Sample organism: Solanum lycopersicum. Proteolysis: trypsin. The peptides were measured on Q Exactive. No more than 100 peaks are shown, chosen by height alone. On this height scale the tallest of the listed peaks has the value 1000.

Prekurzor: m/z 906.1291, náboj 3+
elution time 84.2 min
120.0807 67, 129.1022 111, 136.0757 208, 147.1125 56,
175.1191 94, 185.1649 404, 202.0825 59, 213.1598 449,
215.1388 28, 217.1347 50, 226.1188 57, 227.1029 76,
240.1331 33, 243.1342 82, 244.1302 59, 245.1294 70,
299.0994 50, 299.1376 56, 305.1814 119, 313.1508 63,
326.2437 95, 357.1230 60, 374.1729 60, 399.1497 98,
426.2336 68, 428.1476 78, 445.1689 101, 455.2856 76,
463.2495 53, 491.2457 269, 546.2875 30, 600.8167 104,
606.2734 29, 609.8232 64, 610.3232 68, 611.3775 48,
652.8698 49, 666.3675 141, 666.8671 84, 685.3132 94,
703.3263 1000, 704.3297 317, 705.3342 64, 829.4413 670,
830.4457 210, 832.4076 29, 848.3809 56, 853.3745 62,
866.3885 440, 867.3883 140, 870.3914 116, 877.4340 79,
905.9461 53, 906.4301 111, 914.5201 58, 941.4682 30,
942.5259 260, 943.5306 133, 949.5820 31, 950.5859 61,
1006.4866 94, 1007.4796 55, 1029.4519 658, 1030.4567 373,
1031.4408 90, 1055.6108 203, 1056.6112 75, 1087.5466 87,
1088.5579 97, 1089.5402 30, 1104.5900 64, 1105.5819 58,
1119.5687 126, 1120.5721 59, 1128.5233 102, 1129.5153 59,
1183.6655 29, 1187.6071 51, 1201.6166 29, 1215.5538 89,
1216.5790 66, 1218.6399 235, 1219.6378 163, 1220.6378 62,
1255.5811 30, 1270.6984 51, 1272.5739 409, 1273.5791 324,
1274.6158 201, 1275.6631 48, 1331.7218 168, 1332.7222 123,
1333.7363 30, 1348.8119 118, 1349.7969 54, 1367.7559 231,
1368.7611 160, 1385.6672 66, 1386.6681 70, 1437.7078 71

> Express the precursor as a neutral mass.
In daltons, 2715.365, from (m/z − 1.00728) × 3.

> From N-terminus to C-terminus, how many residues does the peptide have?
The peptide is 25 residues long.

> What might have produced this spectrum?
1. IVLEGVDKYSNLIGSVYYPDGESAK, probability 0.99

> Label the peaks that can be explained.
129.1022 y1-H2O, 136.0757 imm. Y, 147.1125 y1, 185.1649 a2, 202.0825 int. SN, 213.1598 b2, 215.1388 int. LE-CO, 243.1342 int. LE, 244.1302 int. DK, 305.1814 y3, 326.2437 b3, 399.1497 int. PDGE, 455.2856 b4, 491.2457 y5, 600.8167 b11-H2O(2+), 606.2734 y6, 609.8232 b11(2+), 610.3232 b11(2+) M+1, 611.3775 b6, 666.3675 b12(2+), 666.8671 b12(2+) M+1, 685.3132 y7-H2O, 703.3263 y7, 704.3297 y7 M+1, 705.3342 y7 M+2, 848.3809 y8-H2O, 866.3885 y8, 867.3883 y8 M+1, 1029.4519 y9, 1030.4567 y9 M+1, 1104.5900 b10, 1128.5233 y10, 1201.6166 b11-NH3, 1215.5538 y11, 1218.6399 b11, 1219.6378 b11 M+1, 1220.6378 b11 M+2, 1272.5739 y12, 1273.5791 y12 M+1, 1331.7218 b12, 1332.7222 b12 M+1, 1333.7363 b12 M+2, 1385.6672 y13, 1386.6681 y13 M+1